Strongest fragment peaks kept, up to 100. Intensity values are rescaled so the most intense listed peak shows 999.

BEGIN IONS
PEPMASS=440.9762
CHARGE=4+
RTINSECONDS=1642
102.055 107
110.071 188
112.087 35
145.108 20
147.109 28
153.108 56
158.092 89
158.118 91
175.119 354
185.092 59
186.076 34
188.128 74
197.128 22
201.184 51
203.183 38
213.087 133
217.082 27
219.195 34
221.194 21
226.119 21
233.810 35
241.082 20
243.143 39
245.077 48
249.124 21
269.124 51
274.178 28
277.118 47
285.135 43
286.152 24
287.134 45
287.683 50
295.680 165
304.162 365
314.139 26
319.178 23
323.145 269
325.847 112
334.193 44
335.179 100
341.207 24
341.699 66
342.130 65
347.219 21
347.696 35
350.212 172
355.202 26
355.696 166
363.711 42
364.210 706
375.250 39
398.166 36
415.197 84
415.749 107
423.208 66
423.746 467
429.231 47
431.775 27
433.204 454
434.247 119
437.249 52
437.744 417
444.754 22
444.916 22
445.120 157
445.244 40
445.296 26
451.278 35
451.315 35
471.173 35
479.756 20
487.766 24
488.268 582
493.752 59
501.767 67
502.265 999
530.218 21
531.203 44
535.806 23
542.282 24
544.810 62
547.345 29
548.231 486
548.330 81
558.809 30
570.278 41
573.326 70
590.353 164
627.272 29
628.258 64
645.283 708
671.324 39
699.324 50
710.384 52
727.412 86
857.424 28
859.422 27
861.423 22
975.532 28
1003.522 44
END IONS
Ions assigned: 175.12 y1, 304.16 y2, 433.20 y3, 548.23 y4, 645.28 y5, 323.15 y5(2+), 434.25 b1, 590.35 b2, 295.68 b2(2+), 727.41 b3, 364.21 b3(2+), 243.14 b3(3+), 437.74 b4(2+), 1003.52 b5, 502.27 b5(2+), 335.18 b5(3+), 558.81 b6(2+), 158.09 y1-17, 286.15 y2-18, 287.13 y2-17, 415.20 y3-18, 530.22 y4-18, 531.20 y4-17, 627.27 y5-18, 628.26 y5-17, 314.14 y5-18(2+), 573.33 b2-17, 710.38 b3-17, 355.20 b3-18(2+), 355.70 b3-17(2+), 429.23 b4-17(2+), 493.75 b5-17(2+), 975.53 a5, 185.09 PD-28 internal, 213.09 PD internal, 217.08 DE-28 internal, 245.08 DE internal, 249.12 FE-28 internal, 277.12 FE internal, 285.14 HF internal, 342.13 PDE internal, 471.17 PDEE internal, 570.28 RHFE internal, 102.06 imm(E), 110.07 imm(H), 112.09 imm(R-17)
Potential peptides:
* (itraq8)-ERHFEIPDEER | 99%
Modifications: an iTRAQ 8-plex tag on the N-terminus; Chemical formula: C69[13C]7H117N22[15N]O25; Calculated mass: 1759.8796 Da; Bond coverage: 10 of 10; Observed mass: 1759.876 Da; Order not fixed by the main ion series: none

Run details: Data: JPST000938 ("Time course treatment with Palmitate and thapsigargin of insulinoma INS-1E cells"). This sample is of Rattus rattus origin. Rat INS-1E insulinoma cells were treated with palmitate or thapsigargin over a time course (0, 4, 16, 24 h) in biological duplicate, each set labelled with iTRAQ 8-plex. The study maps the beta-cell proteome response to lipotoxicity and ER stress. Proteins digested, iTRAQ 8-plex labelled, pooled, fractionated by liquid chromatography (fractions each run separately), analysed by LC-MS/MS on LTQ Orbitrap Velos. Sample details: material: INS-1E insulinoma cells; strain: INS-1E. Proteolysis: trypsin. Which instrument and fragmentation? LTQ Orbitrap Velos and HCD.